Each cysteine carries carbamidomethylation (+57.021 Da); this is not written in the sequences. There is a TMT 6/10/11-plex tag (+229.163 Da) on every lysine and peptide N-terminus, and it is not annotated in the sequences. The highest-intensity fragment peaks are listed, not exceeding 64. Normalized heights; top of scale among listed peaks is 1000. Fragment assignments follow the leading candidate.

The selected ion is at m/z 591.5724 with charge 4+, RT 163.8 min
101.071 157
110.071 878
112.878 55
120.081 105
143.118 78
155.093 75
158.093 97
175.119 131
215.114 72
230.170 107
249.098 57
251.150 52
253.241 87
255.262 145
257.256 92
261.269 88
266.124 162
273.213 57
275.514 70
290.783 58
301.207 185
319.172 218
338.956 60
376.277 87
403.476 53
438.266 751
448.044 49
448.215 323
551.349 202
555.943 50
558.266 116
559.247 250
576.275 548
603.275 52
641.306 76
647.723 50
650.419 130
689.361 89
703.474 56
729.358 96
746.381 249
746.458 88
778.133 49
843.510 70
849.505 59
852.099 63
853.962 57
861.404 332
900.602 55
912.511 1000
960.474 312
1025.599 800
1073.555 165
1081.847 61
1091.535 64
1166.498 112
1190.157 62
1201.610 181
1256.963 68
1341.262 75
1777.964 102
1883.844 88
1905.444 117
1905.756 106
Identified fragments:
imm Q	101.07
imm H	110.07
imm F	120.08
y1-NH3+	158.09
y1+	175.12
y2-NH3+	215.11
whole tag	230.17
internal-HL	251.15
internal-HQ	266.12
a1+	273.21
b1+	301.21
y3+	319.17
b2+	438.27
y4+	448.22
b3+	551.35
y5-H2O+	558.27
y5-NH3+	559.25
y5+	576.28
b4+	650.42
y6+	689.36
y7-NH3+	729.36
y7+	746.38
y8+	861.40
b6+	912.51
y9+	960.47
b7+	1025.60
y10+	1073.56
y11+	1201.61
Likeliest peptide: AHLVFDIHQIVDGIQESGR
Conf.: 99%
Next best: -
Mods: only the fixed ones
Error: +0.4 ppm
Matched intensity: 75%
From protein: Adenylosuccinate synthase (MGAL_10B077536, A0A8B6BXW2)
Protein positions: 70-88
Organism: Mytilus galloprovincialis

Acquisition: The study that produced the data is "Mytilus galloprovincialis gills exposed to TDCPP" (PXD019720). Source organism: Mytilus galloprovincialis. Experimental condition: run type: fraction series; material: gills; mixed conditions: control, solvent control (acetone) and TDCPP 10 µg/L at 7 and 28 days; extract: high pH reversed-phase peptide fraction; fraction: fraction 6. Protease used: trypsin. Data were collected on LTQ Orbitrap Elite.